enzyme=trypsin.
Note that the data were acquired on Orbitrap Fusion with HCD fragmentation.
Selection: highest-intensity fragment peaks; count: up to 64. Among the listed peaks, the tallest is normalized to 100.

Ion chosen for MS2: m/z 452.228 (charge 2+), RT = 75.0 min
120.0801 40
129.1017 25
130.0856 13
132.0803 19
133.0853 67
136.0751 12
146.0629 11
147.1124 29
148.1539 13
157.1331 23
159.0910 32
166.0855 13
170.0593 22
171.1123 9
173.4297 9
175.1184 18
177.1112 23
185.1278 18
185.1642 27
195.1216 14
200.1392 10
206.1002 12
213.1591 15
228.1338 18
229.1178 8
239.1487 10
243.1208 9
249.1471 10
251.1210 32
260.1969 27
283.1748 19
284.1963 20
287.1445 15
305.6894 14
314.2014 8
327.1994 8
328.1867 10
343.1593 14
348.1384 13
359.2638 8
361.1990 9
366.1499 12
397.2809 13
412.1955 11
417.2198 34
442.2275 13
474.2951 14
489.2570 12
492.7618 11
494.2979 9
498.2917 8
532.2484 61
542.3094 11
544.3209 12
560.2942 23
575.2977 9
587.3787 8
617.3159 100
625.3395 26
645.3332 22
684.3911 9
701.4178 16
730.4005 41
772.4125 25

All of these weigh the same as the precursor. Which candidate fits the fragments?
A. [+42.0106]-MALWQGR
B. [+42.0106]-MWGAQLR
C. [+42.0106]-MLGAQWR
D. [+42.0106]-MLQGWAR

[+42.0106]-MLGAQWR, candidate C. The b and y ions that match come to 2 for A, 3 for B, 7 for C and 5 for D.

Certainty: 99%
Explained peaks: a1 146.06, imm. W 159.09, y1 175.12, b2 287.14, y2 361.20, y3 489.26, y4 560.29, y5 617.32, y6 730.40